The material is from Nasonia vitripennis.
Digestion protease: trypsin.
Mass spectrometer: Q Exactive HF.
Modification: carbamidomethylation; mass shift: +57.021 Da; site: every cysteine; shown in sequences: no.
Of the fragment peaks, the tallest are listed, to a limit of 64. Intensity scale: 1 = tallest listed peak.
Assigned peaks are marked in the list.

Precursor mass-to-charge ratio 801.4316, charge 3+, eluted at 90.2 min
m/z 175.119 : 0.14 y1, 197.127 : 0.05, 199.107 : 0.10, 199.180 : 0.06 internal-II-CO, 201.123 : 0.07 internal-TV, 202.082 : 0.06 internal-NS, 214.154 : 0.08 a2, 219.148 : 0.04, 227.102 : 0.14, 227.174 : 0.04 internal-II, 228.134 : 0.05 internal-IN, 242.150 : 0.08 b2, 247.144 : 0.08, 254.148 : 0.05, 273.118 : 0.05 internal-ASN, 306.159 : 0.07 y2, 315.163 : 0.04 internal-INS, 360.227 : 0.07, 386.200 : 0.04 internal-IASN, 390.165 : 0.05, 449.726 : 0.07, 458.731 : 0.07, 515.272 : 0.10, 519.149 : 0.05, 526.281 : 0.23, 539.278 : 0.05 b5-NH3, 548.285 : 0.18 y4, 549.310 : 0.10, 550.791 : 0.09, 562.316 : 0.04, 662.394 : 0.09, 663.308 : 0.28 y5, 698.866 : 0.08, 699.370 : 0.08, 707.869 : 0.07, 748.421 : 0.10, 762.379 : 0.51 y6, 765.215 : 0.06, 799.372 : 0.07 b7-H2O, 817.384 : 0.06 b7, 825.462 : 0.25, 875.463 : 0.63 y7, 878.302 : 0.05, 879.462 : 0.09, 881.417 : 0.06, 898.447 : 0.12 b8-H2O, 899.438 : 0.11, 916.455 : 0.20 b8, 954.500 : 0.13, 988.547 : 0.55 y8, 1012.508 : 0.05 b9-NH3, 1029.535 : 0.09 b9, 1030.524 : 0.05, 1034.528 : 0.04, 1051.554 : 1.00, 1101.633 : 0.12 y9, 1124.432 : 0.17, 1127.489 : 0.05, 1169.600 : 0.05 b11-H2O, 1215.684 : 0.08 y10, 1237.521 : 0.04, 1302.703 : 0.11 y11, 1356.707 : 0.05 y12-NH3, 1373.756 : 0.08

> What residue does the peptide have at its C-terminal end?
It is arginine (R).

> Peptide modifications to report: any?
No modification to report.

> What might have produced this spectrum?
QIINSCTVIASNLLLVDEIMR
P(correct): 0.99
Other contenders: none in contention
Likely interfering peptide: VFIMDNCEDLIPEYLNFIR, charge 3, m/z 801.06; its peaks: b2 (247.144), b3 (360.227), y4 (549.310), y5 (662.394), y6 (825.462), y7 (954.500), y8 (1051.554), b9 (1124.432), b10 (1237.521)